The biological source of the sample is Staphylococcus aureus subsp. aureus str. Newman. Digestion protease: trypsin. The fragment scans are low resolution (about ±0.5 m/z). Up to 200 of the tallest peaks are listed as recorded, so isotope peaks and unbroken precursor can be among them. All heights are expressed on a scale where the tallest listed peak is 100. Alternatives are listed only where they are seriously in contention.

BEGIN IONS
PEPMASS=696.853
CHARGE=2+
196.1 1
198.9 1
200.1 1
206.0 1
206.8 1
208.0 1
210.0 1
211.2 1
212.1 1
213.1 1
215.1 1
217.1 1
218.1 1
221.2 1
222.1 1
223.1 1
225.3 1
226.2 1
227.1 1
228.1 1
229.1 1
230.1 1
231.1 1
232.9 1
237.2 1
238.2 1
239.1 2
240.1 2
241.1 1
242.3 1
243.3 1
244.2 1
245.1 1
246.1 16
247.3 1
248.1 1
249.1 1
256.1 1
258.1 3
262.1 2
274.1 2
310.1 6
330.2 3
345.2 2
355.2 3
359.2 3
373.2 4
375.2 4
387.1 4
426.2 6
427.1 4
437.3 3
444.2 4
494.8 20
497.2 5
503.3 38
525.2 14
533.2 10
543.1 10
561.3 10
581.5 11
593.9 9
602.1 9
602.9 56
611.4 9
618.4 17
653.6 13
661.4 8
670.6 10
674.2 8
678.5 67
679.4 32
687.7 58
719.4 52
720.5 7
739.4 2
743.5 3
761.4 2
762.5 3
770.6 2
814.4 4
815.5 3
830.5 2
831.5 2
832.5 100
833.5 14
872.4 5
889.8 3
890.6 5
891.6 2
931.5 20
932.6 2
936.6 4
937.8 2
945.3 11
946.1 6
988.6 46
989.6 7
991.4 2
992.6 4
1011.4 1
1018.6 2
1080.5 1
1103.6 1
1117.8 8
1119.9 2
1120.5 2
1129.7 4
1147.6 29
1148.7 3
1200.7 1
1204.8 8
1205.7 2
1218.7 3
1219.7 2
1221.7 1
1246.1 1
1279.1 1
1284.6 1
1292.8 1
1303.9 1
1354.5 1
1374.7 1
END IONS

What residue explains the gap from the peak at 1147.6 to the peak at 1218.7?
Gap 71.1: alanine (A), residue mass 71.0.

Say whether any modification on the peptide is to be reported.
None.

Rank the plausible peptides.
STSEGVITDKEAR
Confidence: 0.99

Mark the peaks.
832.5 -> y7+, 687.7 -> p-H2O++, 602.9 -> y11++, 719.4 -> y6+, 988.6 -> y9+, 503.3 -> y4+, 1147.6 -> b11+, 494.8 -> y9++, 931.5 -> y8+, 618.4 -> y5+, 246.1 -> y2+, 833.5 -> y7+ iso1, 653.6 -> y12++, 561.3 -> b6+, 543.1 -> b6-H2O+, 533.2 -> a6+, 593.9 -> y11-H2O++, 1204.8 -> y11+, 1117.8 -> y10+, 720.5 -> y6+ iso1, 989.6 -> y9+ iso1, 890.6 -> b9+, 872.4 -> b9-H2O+, 814.4 -> y7-H2O+, 375.2 -> y3+, 387.1 -> b4-H2O+, 1129.7 -> b11-H2O+, 444.2 -> b5-H2O+, 1218.7 -> b12+, 258.1 -> b3-H2O+, 1148.7 -> b11+ iso1, 932.6 -> y8+ iso1, 1018.6 -> b10+, 891.6 -> b9+ iso1, 1219.7 -> b12+ iso1, 1205.7 -> y11+ iso1

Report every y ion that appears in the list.
y2, y3, y4, y5, y6, y7, y8, y9, y10, y11 and y12.

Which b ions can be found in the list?
b6, b9, b10, b11 and b12.

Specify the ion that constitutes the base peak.
m/z 832.5 = y7+; the last 7 residues (ITDKEAR), charge 1+.